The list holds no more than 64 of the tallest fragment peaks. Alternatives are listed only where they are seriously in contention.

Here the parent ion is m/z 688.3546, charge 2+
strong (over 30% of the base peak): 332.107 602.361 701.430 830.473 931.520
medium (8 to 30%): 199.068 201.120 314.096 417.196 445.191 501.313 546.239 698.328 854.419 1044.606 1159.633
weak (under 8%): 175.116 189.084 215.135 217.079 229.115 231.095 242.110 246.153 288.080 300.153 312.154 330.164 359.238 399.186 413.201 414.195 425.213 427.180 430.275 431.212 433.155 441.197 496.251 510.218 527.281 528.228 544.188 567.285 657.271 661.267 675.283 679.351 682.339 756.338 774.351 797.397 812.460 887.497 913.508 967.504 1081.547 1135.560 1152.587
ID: DTDITEVTAALAR
Conf.: firm
Modified residues: none | Calculated monoisotopic mass: 1374.6991 Da | Precursor mass error: -3.2 ppm | Matched intensity: 82% | From protein: Head-tail connector protein (gp30, A9J7B4) | Species: Pseudomonas phage | Observed mass: 1374.695 Da | Residues whose order the peaks leave open: D1-T2
Ions assigned:
mz,ion
175.116,y1
189.084,a2
199.068,b2-H2O
217.079,b2
229.115,int. DI
246.153,y2
312.154,int. TDI-H2O
314.096,b3-H2O
330.164,int. TDI
332.107,b3
359.238,y3
417.196,a4
427.180,b4-H2O
430.275,y4
431.212,int. TDIT
445.191,b4
501.313,y5
528.228,b5-H2O
546.239,b5
602.361,y6
657.271,b6-H2O
675.283,b6
679.351,parent-H2O(2+)
701.430,y7
756.338,b7-H2O
774.351,b7
812.460,y8-H2O
830.473,y8
913.508,y9-H2O
931.520,y9
1044.606,y10
1159.633,y11

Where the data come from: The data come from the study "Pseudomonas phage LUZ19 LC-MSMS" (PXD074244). In terms of species, the sample is from Pseudomonas phage LUZ19. The digesting enzyme was trypsin. Instrument for these spectra: impact II.